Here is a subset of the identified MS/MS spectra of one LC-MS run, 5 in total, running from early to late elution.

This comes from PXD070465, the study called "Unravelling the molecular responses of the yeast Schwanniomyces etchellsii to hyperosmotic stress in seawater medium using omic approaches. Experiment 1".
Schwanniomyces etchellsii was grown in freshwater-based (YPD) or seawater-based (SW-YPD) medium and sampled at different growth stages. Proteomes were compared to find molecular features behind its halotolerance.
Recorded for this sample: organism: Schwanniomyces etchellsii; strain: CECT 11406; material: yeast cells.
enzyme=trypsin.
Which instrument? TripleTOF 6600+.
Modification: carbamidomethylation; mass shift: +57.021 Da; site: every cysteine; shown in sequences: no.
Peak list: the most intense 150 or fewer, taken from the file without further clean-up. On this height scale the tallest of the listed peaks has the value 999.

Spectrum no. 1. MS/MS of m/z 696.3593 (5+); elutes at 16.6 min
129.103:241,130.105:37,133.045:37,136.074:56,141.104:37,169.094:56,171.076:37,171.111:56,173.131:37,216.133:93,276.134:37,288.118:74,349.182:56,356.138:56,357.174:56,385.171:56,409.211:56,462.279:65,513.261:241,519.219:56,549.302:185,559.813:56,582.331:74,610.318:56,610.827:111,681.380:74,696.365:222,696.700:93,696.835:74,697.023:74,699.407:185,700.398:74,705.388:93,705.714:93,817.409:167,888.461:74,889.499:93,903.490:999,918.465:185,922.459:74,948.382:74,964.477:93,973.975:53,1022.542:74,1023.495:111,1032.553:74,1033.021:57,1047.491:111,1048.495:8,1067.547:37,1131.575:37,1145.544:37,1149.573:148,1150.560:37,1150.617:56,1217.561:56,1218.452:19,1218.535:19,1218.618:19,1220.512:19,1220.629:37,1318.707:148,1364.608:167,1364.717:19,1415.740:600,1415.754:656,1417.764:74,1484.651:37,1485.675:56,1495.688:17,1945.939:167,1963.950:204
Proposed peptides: {"LGYKPEETESTEPLKSSSVPAESKPSGLSLSSR": "probable"}
Neutral mass: 3476.760 Da
Peak labels: 903.49 = y9 | 1415.75 = y14 | 1963.95 = b18 | 918.47 = b8 | 549.30 = y5 | 817.41 = b7 | 1364.61 = b12 | 1945.94 = b18-H2O | 1318.71 = y13 | 1023.50 = b19-NH3^2 | 1047.49 = b9 | 216.13 = int(KS) | 705.39 = y21^3 | 288.12 = int(AES) | 888.46 = y18^2 | 462.28 = b4 | 136.07 = imm Y | 171.11 = b2 | 349.18 = y3 | 385.17 = int(PAES) | 409.21 = b7^2 | 559.81 = y11^2 | 610.32 = int(PAESKP) | 1217.56 = b11-H2O | 973.98 = b18-NH3^2 | 1218.54 = b11-NH3 | 1048.50 = b9 M+1

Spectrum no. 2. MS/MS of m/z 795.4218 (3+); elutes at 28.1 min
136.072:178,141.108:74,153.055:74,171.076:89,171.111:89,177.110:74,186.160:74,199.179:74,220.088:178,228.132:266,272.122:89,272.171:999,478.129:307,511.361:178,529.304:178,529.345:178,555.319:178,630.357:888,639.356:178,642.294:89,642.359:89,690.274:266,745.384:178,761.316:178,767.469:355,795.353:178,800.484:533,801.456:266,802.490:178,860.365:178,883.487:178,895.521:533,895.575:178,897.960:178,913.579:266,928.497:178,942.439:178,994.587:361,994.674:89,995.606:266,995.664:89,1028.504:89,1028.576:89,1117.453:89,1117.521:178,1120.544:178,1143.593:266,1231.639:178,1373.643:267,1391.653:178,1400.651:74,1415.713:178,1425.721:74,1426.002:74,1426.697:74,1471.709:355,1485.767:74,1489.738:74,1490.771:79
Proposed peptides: {"NLKPDTLLVCSDDLGITSAVPR": "probable"}
Neutral mass: 2383.244 Da
Peak labels: 272.17 = y2 | 630.36 = y6 | 895.52 = b8 | 994.59 = b9 | 1471.71 = b13 | 1373.64 = y13-NH3 | 228.13 = b2 | 1143.59 = y11 | 529.30 = y5 | 1028.58 = y10 | 1489.74 = y14

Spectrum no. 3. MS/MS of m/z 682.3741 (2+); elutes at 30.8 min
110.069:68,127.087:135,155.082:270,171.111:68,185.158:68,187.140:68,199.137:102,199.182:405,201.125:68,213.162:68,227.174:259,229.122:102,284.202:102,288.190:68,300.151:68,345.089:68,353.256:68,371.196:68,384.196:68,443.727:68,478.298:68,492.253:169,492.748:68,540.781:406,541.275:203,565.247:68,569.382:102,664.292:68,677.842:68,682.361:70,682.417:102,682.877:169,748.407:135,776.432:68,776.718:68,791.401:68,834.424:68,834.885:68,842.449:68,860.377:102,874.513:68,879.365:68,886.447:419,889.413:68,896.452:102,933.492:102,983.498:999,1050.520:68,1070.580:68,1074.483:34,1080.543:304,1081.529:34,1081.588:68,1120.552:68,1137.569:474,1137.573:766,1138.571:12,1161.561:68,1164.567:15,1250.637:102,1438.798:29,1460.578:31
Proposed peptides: {"LLGPPPNSFFFK": "secure"}
Neutral mass: 1362.734 Da
Peak labels: 983.50 = y8 | 1137.57 = y10 | 886.45 = y7 | 540.78 = y9^2 | 199.18 = a2 | 1080.54 = y9 | 155.08 = int(GP) | 227.17 = b2 | 492.25 = y8^2 | 127.09 = int(GP-CO) | 284.20 = b3 | 1250.64 = y11 | 171.11 = int(LG) | 443.73 = y7^2 | 478.30 = b5 | 776.43 = b8 | 1070.58 = b10 | 1120.55 = y10-NH3 | 1138.57 = y10 M+1

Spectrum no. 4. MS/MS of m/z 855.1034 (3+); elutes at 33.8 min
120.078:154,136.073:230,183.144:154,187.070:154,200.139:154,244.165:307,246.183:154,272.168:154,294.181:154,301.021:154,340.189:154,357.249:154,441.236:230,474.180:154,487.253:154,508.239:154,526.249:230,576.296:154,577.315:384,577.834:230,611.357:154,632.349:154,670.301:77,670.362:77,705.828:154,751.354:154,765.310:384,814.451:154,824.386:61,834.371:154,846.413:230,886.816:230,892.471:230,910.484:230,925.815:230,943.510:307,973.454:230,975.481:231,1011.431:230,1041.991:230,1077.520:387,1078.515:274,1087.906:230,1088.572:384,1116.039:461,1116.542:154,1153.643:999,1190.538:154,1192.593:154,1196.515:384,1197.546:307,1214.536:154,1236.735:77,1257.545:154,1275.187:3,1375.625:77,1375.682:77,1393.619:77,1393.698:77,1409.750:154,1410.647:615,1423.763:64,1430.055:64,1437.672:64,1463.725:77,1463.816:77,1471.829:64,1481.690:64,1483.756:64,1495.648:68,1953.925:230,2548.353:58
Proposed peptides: {"YSGISGWTTDQLTPLEGESIALPK": "probable"}
Neutral mass: 2562.288 Da
Peak labels: 1153.64 = y11 | 1410.65 = b13 | 1196.52 = b11 | 244.17 = y2 | 943.51 = y9 | 136.07 = imm Y | 441.24 = int(TPLE) | 526.25 = int(PLEGE) | 357.25 = y3 | 508.24 = b5 | 834.37 = b8-H2O | 1393.62 = b13-NH3

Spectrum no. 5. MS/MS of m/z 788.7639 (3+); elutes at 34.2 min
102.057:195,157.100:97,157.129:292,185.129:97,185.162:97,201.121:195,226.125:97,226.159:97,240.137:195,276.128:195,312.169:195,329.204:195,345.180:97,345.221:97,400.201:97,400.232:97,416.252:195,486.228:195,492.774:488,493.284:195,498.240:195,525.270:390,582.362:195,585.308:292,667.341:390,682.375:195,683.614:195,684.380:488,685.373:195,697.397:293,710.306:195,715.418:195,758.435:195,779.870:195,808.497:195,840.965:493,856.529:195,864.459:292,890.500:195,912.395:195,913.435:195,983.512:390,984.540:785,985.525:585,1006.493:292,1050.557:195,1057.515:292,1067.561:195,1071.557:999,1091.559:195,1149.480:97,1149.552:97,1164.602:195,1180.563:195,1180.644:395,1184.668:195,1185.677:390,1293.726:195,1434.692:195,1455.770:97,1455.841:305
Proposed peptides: {"VGNNTVVPQTGLLSPEEVLELR": "probable"}
Neutral mass: 2363.270 Da
Peak labels: 1071.56 = y9 | 984.54 = y8 | 840.97 = y15^2 | 492.77 = y8^2 | 684.38 = b7 | 1180.64 = b12 | 667.34 = b7-NH3 | 1455.84 = y13 | 585.31 = b6 | 102.06 = imm E | 486.23 = b5 | 758.44 = y6 | 890.50 = y16^2 | 1067.56 = b11 | 1184.67 = y10 | 1293.73 = b13 | 157.10 = b2